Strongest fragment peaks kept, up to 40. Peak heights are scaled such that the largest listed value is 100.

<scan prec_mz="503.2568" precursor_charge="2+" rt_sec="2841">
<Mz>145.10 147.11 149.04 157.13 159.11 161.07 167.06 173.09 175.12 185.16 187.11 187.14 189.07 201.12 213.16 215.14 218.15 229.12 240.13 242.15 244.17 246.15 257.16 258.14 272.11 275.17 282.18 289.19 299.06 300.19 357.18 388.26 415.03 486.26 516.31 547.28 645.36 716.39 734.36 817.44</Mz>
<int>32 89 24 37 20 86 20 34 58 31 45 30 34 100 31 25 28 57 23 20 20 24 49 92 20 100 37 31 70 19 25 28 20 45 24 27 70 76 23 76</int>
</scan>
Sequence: GMTAENLAAK (secure, 99%)
Formula: C41H72N12O15S
Calculated monoisotopic mass: 1004.4961 Da
Explained intensity: 39%
Bonds covered: 7 of 9
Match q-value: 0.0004
Precursor neutral mass: 1004.499 Da
Stretches of unproven order: G1-M2, N6-L7
Peak identities: 147.11 -> y1, 161.07 -> a2, 189.07 -> b2, 201.12 -> y2-NH3, 218.15 -> y2, 272.11 -> b3-H2O, 289.19 -> y3, 357.18 -> internal-ENL, 516.31 -> y5, 645.36 -> y6, 716.39 -> y7, 817.44 -> y8

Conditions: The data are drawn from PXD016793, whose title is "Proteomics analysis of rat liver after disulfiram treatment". Species: Rattus norvegicus. The proteins underwent trypsin digestion. Instrument: Q Exactive (fragmentation by HCD).